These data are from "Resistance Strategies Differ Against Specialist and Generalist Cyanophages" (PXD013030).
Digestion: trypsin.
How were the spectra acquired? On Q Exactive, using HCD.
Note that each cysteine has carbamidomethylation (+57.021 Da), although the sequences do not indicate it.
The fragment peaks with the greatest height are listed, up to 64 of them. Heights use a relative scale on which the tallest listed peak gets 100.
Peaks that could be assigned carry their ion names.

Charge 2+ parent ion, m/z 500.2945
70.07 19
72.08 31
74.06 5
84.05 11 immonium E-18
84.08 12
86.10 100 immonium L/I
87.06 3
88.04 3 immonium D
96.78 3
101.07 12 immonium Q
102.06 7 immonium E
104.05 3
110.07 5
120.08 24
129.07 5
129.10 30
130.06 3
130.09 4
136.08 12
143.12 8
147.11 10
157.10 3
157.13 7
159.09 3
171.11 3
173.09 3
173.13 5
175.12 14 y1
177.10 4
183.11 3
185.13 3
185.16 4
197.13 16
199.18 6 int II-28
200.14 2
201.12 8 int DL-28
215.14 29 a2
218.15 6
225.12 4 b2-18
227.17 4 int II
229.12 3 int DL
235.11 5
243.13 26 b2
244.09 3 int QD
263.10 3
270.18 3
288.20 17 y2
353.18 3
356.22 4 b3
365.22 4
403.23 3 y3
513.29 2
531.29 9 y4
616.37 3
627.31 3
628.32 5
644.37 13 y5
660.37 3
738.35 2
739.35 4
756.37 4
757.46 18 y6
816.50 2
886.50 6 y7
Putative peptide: IEIIQDLR [confident]
Molecular formula: C44H78N12O14 | Theoretical neutral mass: 998.5760 Da | Error: -1.6 ppm | Neutral mass: 998.574 Da | Residues whose order the peaks leave open: none